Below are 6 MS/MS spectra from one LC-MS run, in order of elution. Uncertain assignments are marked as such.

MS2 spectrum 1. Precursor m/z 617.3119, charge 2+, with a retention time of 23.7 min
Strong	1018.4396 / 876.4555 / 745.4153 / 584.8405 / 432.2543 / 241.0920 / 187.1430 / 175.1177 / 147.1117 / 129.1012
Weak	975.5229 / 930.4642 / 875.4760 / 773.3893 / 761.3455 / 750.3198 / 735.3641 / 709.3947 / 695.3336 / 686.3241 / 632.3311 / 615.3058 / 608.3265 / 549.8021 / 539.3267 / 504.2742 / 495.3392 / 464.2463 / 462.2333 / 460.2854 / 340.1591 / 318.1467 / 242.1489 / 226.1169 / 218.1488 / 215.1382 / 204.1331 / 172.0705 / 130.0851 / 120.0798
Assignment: NGSVMLQNTAAK
How sure: 0.99
Marked peaks: 129.1012 [y1-H2O], 130.0851 [y1-NH3], 147.1117 [y1], 172.0705 [b2], 218.1488 [y2], 241.0920 [b3-H2O], 318.1467 [internal SVM], 340.1591 [b4-H2O], 504.2742 [y5], 615.3058 [y6-NH3], 632.3311 [y6], 745.4153 [y7], 876.4555 [y8], 975.5229 [y9]

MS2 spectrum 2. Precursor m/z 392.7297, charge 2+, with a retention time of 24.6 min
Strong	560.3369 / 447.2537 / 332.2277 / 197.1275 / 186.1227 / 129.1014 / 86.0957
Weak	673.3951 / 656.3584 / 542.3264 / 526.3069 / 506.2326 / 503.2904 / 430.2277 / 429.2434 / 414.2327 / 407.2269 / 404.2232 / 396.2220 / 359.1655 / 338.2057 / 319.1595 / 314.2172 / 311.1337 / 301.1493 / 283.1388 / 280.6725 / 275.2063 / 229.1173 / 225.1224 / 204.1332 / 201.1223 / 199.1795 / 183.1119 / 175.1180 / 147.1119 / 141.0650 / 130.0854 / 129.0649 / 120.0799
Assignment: (-17.03)-QLLDGKK
How sure: 0.99
Marked peaks: 86.0957 [imm(L/I)], 129.1014 [y1-H2O], 130.0854 [y1-NH3], 147.1119 [y1], 186.1227 [internal GK], 197.1275 [a2], 201.1223 [internal LD-CO], 225.1224 [b2], 229.1173 [internal LD], 275.2063 [y2], 280.6725 [y5 2+], 301.1493 [internal DGK], 314.2172 [y3-H2O], 332.2277 [y3], 338.2057 [b3], 414.2327 [internal LDGK], 429.2434 [y4-H2O], 430.2277 [y4-NH3], 447.2537 [y4], 542.3264 [y5-H2O], 560.3369 [y5]

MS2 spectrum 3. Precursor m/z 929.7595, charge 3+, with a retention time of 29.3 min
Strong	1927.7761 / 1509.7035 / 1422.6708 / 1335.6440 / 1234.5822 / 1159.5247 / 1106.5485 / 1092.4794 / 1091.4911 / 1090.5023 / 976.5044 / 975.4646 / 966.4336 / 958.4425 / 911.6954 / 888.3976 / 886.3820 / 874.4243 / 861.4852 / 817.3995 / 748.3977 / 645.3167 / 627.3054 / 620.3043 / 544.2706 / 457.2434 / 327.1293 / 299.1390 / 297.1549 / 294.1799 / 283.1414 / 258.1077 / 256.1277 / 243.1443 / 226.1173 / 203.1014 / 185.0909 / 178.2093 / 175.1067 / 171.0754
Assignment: TTANKETAGTDSTSSTEEDLKYYFK
How sure: 0.99
Marked peaks: 175.1067 [a2], 185.0909 [b2-H2O], 203.1014 [b2], 243.1443 [internal NK], 256.1277 [b3-H2O], 294.1799 [y2], 299.1390 [internal YY-CO], 327.1293 [internal YY], 457.2434 [y3], 544.2706 [y8-H2O 2+], 620.3043 [y4], 627.3054 [b6-H2O], 645.3167 [b6], 748.3977 [y5], 817.3995 [b8], 861.4852 [y6], 874.4243 [b9], 958.4425 [b10-NH3], 975.4646 [b10], 976.5044 [y7], 1090.5023 [b11], 1159.5247 [b12-H2O], 1234.5822 [y9], 1335.6440 [y10], 1422.6708 [y11], 1509.7035 [y12]

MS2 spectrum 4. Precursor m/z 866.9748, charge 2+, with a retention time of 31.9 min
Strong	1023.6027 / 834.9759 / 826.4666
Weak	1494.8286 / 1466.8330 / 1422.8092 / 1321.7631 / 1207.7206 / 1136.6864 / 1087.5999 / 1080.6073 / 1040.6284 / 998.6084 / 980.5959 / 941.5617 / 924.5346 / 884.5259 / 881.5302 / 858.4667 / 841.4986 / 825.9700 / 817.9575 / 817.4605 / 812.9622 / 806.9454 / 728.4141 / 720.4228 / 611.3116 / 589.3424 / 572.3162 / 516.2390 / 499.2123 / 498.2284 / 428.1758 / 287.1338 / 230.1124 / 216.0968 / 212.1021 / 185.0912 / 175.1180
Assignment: QTTNAIVM(+15.99)IRPVAFR
How sure: 0.90
Marked peaks: 175.1180 [y1], 212.1021 [b2-H2O], 230.1124 [b2], 287.1338 [internal TNA], 428.1758 [b4-NH3], 498.2284 [b5-H2O], 499.2123 [b5-NH3], 516.2390 [b5], 572.3162 [y5-NH3], 589.3424 [y5], 611.3116 [b6-H2O], 728.4141 [y6-NH3], 834.9759 [precursor-CH4SO 2+], 841.4986 [y7-NH3], 858.4667 [precursor-NH3 2+], 941.5617 [y8-CH4SO], 1087.5999 [y9-NH3]

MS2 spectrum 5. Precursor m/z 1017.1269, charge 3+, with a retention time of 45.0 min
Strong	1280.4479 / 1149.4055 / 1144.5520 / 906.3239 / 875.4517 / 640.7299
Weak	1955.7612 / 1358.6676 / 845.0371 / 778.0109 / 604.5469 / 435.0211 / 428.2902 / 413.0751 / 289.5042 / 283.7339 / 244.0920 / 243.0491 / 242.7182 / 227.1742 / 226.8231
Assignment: DHM(+15.99)YDEVENMLISVNVPGDLTEVSNGR
How sure: 0.60
Marked peaks: 227.1742 [internal LI], 244.0920 [internal EN], 640.7299 [b10 2+], 875.4517 [y8], 906.3239 [b7], 1144.5520 [y11], 1149.4055 [b9], 1280.4479 [b10]

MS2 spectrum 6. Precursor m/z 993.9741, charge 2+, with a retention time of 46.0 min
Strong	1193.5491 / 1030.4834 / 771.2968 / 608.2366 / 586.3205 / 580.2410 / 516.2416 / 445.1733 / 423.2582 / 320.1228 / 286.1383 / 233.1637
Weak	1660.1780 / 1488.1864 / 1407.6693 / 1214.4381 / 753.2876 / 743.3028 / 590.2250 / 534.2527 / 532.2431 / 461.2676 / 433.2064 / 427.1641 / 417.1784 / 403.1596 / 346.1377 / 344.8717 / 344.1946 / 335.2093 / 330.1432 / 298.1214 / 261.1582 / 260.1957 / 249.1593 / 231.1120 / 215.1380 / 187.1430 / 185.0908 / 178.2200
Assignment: FIGDFTLYPSMEYYIK
How sure: 0.99
Marked peaks: 233.1637 [a2], 260.1957 [y2], 261.1582 [b2], 286.1383 [internal IGD], 320.1228 [internal GDF], 423.2582 [y3], 433.2064 [b4], 445.1733 [internal PSME], 586.3205 [y4], 608.2366 [internal PSMEY], 771.2968 [internal PSMEYY], 1030.4834 [y8], 1193.5491 [y9], 1407.6693 [y11]

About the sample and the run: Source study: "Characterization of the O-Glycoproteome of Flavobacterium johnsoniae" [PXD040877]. Taxonomy: Flavobacterium johnsoniae UW101. Digested with trypsin. The data come from Orbitrap Fusion Lumos.